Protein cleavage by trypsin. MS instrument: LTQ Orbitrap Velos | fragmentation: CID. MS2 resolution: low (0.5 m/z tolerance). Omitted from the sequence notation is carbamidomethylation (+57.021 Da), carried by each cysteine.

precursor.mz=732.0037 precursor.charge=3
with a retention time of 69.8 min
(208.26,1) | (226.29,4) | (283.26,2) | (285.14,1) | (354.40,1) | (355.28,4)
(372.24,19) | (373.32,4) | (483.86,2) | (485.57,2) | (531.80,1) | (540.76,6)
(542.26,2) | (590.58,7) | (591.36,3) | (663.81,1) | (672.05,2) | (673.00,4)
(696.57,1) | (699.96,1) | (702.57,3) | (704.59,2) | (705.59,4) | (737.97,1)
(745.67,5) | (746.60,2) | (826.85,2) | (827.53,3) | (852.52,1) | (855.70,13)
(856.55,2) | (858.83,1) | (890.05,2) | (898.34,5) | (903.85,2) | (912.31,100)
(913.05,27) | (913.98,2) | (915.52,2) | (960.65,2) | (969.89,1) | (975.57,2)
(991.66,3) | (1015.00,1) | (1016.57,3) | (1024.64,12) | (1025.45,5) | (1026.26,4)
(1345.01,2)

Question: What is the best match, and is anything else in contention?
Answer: DSHHPASSFNVYFYGIPQGA
ID confidence: very strong

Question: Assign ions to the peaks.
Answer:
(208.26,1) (?) | (226.29,4) (?) | (283.26,2) (?) | (285.14,1) (?) | (354.40,1) (?) | (355.28,4) (?)
(372.24,19) (y4) | (373.32,4) (y4 M+1) | (483.86,2) (?) | (485.57,2) (?) | (531.80,1) (?) | (540.76,6) (b10 2+)
(542.26,2) (?) | (590.58,7) (b11 2+) | (591.36,3) (?) | (663.81,1) (?) | (672.05,2) (b12 2+) | (673.00,4) (?)
(696.57,1) (?) | (699.96,1) (?) | (702.57,3) (b19 3+) | (704.59,2) (?) | (705.59,4) (y7) | (737.97,1) (?)
(745.67,5) (b13 2+) | (746.60,2) (?) | (826.85,2) (b14 2+) | (827.53,3) (?) | (852.52,1) (?) | (855.70,13) (b15 2+)
(856.55,2) (?) | (858.83,1) (?) | (890.05,2) (?) | (898.34,5) (?) | (903.85,2) (?) | (912.31,100) (b16 2+)
(913.05,27) (?) | (913.98,2) (?) | (915.52,2) (?) | (960.65,2) (?) | (969.89,1) (?) | (975.57,2) (?)
(991.66,3) (?) | (1015.00,1) (?) | (1016.57,3) (?) | (1024.64,12) (b18 2+) | (1025.45,5) (?) | (1026.26,4) (?)
(1345.01,2) (?)

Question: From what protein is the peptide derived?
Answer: Carbohydrate-binding protein AQN-3 (P24020), residues 95 to 114; the same sequence is also encoded elsewhere (other genes: 7).

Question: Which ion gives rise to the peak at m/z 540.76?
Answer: Peak at m/z 540.76, assigned b10 2+: the first 10 residues (DSHHPASSFN), charge 2+.

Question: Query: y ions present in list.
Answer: y4 and y7.